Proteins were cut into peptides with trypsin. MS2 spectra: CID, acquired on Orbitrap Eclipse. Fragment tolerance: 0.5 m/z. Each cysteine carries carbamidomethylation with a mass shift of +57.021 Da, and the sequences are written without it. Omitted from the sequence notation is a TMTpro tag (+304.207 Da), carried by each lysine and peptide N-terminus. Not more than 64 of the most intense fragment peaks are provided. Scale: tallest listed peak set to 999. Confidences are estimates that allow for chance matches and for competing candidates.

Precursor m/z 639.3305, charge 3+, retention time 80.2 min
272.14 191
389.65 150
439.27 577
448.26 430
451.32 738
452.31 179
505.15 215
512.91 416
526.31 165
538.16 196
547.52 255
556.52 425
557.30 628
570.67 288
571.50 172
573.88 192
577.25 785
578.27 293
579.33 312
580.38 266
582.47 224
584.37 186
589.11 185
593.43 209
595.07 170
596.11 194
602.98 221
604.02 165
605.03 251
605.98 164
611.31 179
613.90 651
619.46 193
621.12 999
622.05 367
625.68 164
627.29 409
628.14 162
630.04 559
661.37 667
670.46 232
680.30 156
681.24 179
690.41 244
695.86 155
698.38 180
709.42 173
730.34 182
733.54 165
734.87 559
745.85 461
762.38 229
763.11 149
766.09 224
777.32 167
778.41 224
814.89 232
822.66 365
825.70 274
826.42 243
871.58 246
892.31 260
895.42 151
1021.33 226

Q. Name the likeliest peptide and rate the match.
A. FGSLSVEDSLECLR 0.99

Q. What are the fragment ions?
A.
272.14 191 ?
389.65 150 ?
439.27 577 ?
448.26 430 y3
451.32 738 ?
452.31 179 ?
505.15 215 ?
512.91 416 b7^2+
526.31 165 ?
538.16 196 ?
547.52 255 ?
556.52 425 ?
557.30 628 ?
570.67 288 ?
571.50 172 ?
573.88 192 ?
577.25 785 y4
578.27 293 ?
579.33 312 ?
580.38 266 ?
582.47 224 ?
584.37 186 ?
589.11 185 ?
593.43 209 ?
595.07 170 ?
596.11 194 ?
602.98 221 ?
604.02 165 ?
605.03 251 ?
605.98 164 ?
611.31 179 ?
613.90 651 b9^2+
619.46 193 ?
621.12 999 ?
622.05 367 ?
625.68 164 ?
627.29 409 ?
628.14 162 ?
630.04 559 ?
661.37 667 ?
670.46 232 b10^2+
680.30 156 ?
681.24 179 ?
690.41 244 y5
695.86 155 ?
698.38 180 ?
709.42 173 b4
730.34 182 ?
733.54 165 ?
734.87 559 b11^2+
745.85 461 ?
762.38 229 ?
763.11 149 ?
766.09 224 ?
777.32 167 y6
778.41 224 b5-H2O
814.89 232 b12^2+
822.66 365 ?
825.70 274 ?
826.42 243 ?
871.58 246 b13^2+
892.31 260 y7
895.42 151 b6
1021.33 226 y8

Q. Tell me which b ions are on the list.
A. b4, b6, b7, b9, b10, b11, b12 and b13.

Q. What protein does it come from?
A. Clathrin heavy chain 1 (CLTC, Q00610), residues 655 to 668.

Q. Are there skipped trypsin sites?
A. Zero missed sites.

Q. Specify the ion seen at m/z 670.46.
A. m/z 670.46: b10^2+, the first 10 residues (FGSLSVEDSL), charge 2+.